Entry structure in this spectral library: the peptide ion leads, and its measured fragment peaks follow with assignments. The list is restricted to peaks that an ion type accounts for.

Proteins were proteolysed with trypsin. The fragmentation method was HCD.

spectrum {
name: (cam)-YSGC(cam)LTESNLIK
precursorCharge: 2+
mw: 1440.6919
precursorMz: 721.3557
peak_mz|Height|Ion
129.102|156|y1-H2O
130.086|97|y1-NH3
133.042|38|imm. C(cam)
136.075|163|imm. Y
147.112|135|y1
193.097|1000|a1
200.139|50|int NL-CO
202.082|32|int SN
228.134|96|int NL
242.186|32|y2-H2O
260.196|44|y2
280.128|73|a2
290.112|85|b2-H2O
308.123|98|b2
315.166|49|int SNL
337.150|42|a3
347.133|31|b3-H2O
487.322|30|y4
525.174|27|b4
574.357|71|y5
703.399|44|y6
804.446|107|y7
917.530|49|y8
1134.580|93|y10
1221.614|47|y11
}
Probability correct: 0.85

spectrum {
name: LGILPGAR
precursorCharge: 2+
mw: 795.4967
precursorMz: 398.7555
peak_mz|Height|Ion
70.066|177|imm. P
86.097|1000|imm. L/I
112.087|18|imm. R-NH3
143.118|75|a2
158.092|17|y1-NH3
171.112|56|b2
175.119|75|y1
199.180|38|int IL-CO
200.618|40|y4++
226.119|11|int PGA
227.175|15|int IL
284.196|83|b3
303.177|12|y3
383.202|40|y4-NH3
513.313|89|y5
626.396|23|y6
683.419|86|y7
}
Probability correct: 0.99